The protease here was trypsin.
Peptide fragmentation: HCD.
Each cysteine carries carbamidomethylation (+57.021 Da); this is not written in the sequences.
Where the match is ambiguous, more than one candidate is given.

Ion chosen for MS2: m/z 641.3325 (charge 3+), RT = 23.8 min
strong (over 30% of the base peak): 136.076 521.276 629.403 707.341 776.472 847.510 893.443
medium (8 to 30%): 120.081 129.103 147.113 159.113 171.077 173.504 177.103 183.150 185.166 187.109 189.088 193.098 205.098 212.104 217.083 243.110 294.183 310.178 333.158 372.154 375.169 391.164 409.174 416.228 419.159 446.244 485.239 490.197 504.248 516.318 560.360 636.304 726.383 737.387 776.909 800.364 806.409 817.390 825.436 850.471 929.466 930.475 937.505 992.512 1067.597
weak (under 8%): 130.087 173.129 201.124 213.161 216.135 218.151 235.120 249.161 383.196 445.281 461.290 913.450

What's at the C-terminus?
Lysine [K].

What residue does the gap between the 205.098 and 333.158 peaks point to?
The difference is 128.060, which corresponds to glutamine (Q), residue mass 128.059.

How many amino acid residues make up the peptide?
17 amino acid residues.

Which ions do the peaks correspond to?
ion	m/z
imm F	120.081
y1-H2O	129.103
y1-NH3	130.087
imm Y	136.076
y1	147.113
int(VS-CO)	159.113
a2	177.103
int(LV-CO)	185.166
int(VS)	187.109
b2	205.098
int(PN)	212.104
int(LV)	213.161
int(NQ)	243.110
y2	310.178
b3	333.158
int(NQE)	372.154
int(PNY)	375.169
int(VADP)	383.196
b4	446.244
int(INQE)	485.239
int(DPNY)	490.197
y4-NH3	504.248
y4	521.276
y5	636.304
y6	707.341
b7-NH3	800.364
y7	806.409
b7	817.390
y8	893.443
b8-NH3	913.450
b8	930.475
y9	992.512

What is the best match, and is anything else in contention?
  GFQINQELVSVADPNYK: 99%

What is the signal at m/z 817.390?
The peak at m/z 817.390 comes from b7, that is, the first 7 residues (GFQINQE), charge 1+.

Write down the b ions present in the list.
b2, b3, b4, b7 and b8.